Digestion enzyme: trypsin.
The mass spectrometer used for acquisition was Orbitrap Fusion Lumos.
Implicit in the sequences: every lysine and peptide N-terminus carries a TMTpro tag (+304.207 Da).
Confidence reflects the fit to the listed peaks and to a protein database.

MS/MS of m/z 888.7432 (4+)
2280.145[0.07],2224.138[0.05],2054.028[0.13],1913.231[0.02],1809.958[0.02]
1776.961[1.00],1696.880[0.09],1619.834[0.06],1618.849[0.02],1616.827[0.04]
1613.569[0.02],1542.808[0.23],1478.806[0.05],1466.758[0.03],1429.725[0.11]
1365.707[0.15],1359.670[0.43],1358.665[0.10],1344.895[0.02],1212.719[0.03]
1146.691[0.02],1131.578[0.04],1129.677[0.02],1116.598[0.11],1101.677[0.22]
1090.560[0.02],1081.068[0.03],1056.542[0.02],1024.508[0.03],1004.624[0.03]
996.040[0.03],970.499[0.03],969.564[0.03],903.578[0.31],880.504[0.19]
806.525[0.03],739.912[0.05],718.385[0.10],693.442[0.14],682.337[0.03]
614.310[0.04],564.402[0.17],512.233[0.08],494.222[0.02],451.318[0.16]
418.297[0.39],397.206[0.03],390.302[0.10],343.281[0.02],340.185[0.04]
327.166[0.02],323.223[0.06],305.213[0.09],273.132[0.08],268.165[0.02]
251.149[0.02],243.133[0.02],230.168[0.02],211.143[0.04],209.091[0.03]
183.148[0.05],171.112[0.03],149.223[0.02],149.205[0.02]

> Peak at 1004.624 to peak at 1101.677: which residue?
Gap 97.053: proline (P), residue mass 97.053.

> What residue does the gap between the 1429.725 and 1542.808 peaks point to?
The residue matching the gap of 113.083 is leucine or isoleucine (L/I), residue mass 113.084.

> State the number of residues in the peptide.
Residue count: 27.

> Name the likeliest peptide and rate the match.
IHISDVM(+15.99)PTDLPGLEDLGVQPTPLELK
Est. probability: 99%
Runners-up: -

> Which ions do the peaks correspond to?
171.11 -> internal GL, 183.15 -> internal LP-CO, 211.14 -> internal LP, 243.13 -> internal LE, 251.15 -> internal HI, 268.17 -> internal LPG, 305.21 -> intact tag, 327.17 -> internal QPT, 340.19 -> internal PLE, 390.30 -> a1, 397.21 -> internal PGLE, 418.30 -> b1, 451.32 -> y1, 512.23 -> internal PGLED, 564.40 -> y2, 693.44 -> y3, 806.53 -> y4, 903.58 -> y5, 969.56 -> b6, 1004.62 -> y6, 1101.68 -> y7, 1116.60 -> b7, 1212.72 -> y8-NH3, 1429.73 -> b10, 1478.81 -> b11-CH4SO, 1542.81 -> b11, 1696.88 -> b13, 1809.96 -> b14, 2054.03 -> b16, 2224.14 -> b18

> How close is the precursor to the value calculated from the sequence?
The mass error is -0.5 ppm, as the calculated m/z is 888.7436.

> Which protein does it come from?
NADH dehydrogenase [ubiquinone] 1 alpha subcomplex subunit 9, mitochondrial (Ndufa9, Q9DC69), residues 322 to 348.

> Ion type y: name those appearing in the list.
y1, y2, y3, y4, y5, y6 and y7.

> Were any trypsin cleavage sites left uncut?
No.